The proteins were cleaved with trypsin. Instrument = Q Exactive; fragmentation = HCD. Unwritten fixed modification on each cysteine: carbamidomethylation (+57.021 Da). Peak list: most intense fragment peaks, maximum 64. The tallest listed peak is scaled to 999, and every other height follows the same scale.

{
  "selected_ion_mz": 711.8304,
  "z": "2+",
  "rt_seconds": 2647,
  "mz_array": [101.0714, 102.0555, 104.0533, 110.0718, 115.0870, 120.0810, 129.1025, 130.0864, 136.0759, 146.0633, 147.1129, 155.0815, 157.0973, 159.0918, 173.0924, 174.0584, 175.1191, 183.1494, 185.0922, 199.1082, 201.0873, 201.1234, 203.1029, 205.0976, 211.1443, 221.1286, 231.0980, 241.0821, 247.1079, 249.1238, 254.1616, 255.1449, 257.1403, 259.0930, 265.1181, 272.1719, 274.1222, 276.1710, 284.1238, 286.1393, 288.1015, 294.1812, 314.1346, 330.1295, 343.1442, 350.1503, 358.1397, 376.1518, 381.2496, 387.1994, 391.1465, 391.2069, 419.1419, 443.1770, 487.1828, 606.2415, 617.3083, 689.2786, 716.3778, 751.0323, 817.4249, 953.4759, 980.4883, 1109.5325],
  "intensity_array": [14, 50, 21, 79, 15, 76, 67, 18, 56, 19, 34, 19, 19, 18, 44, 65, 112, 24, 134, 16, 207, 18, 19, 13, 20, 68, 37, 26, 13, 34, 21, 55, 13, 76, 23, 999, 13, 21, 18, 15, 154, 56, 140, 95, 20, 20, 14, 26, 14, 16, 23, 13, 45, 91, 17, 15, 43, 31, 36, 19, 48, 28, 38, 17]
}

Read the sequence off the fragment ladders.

The uncharged mass of the precursor at m/z 711.8304 (2+) is 1421.646 Da.

Take water plus a proton (19.018) as the start and read the y series from the C-terminus:
y1 175.1191: +156.1013 = R
y2 272.1719: +97.0528 = P
y3 387.1994: +115.0275 = D
y5 617.3083: +230.1089 = a gap, perhaps E + T, or M + V
y6 716.3778: +99.0695 = V
y7 817.4249: +101.0471 = T
y8 980.4883: +163.0634 = Y
y9 1109.5325: +129.0442 = E
From the end of the y ladder to the whole peptide (MH+): 313.12 = an unread stretch

b series, N-terminal residue first, counted from a proton (1.007):
b2 185.0922: +184.0849 = a gap, perhaps P + S
b3 314.1346: +129.0424 = E
b4 443.1770: +129.0424 = E
b5 606.2415: +163.0645 = Y

Reading, N- to C-terminus: [184.0849 Da]EEYTV[230.1089 Da]DPR (unresolved stretches are given as masses).

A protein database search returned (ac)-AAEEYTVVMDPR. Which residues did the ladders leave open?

(ac)-AA weighs 184.085, for the gap of 184.0849.
VM weighs 230.109, for the gap of 230.1089.
Peptide mass: 1421.650 Da (calculated).

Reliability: 99%
Explained peaks: [(102.0555, "imm(E)"), (104.0533, "imm(M)"), (136.0759, "imm(Y)"), (157.0973, "a(2)"), (173.0924, "AE-CO internal"), (175.1191, "y(1)"), (185.0922, "b(2)"), (201.0873, "AE internal"), (201.1234, "TV internal"), (231.0980, "EE-CO internal"), (241.0821, "EE-H2O internal"), (247.1079, "YT-H2O internal"), (254.1616, "y(2)-H2O"), (255.1449, "y(2)-NH3"), (259.0930, "EE internal"), (265.1181, "YT internal"), (272.1719, "y(2)"), (286.1393, "a(3)"), (314.1346, "b(3)"), (330.1295, "AEE internal"), (387.1994, "y(3)"), (443.1770, "b(4)"), (606.2415, "b(5)"), (617.3083, "y(5)"), (689.2786, "b(6)-H2O"), (716.3778, "y(6)"), (817.4249, "y(7)"), (980.4883, "y(8)"), (1109.5325, "y(9)")]